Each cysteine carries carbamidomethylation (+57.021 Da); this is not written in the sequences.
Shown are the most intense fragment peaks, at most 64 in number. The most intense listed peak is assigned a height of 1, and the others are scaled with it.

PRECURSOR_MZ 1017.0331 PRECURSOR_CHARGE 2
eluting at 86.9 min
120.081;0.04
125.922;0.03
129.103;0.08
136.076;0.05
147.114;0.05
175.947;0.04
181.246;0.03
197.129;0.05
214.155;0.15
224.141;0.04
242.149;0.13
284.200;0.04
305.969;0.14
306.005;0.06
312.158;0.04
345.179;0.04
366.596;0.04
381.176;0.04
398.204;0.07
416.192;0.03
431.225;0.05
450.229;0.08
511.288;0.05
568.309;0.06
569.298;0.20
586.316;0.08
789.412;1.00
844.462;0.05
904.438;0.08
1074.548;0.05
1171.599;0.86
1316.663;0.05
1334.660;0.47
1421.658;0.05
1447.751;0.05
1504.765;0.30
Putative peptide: QISSLGIYPAVDPLESTSR
P(correct): 0.99
Molecular formula: C89H145N23O31
Calculated mass: 2032.0477 Da
Precursor mass error: +1.9 ppm
Share of listed intensity explained: 83%
Backbone bonds with an ion: 9 of 18
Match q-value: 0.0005
Protein match: ATP synthase subunit beta (atpD, Q180W5)
Precursor neutral mass: 2032.052 Da
Order not fixed by the main ion series: Q1-I2, S3-L5, A10-V11, P13-E15, S16-R19
Annotated peaks: 450.229 (y4+), 789.412 (y7+), 904.438 (y8+), 1074.548 (y10+), 1171.599 (y11+), 1334.660 (y12+), 1447.751 (y13+), 1504.765 (y14+), 242.149 (b2+), 586.316 (b6+), 1316.663 (y12-H2O+), 224.141 (b2-H2O+), 312.158 (b3-NH3+), 398.204 (b4-H2O+), 511.288 (b5-H2O+), 568.309 (b6-H2O+), 569.298 (b6-NH3+), 844.462 (b8-H2O+), 214.155 (a2+), 345.179 (internal SSLG), 136.076 (immonium Y)

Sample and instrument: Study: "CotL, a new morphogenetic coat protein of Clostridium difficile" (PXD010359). This sample is of Clostridioides difficile 630 origin. Sample conditions: strain: 630; material: spores; extract: total spore proteins, urea 8 M. The digest was prepared with trypsin. The instrument in this experiment was Q Exactive HF; ions were fragmented by HCD.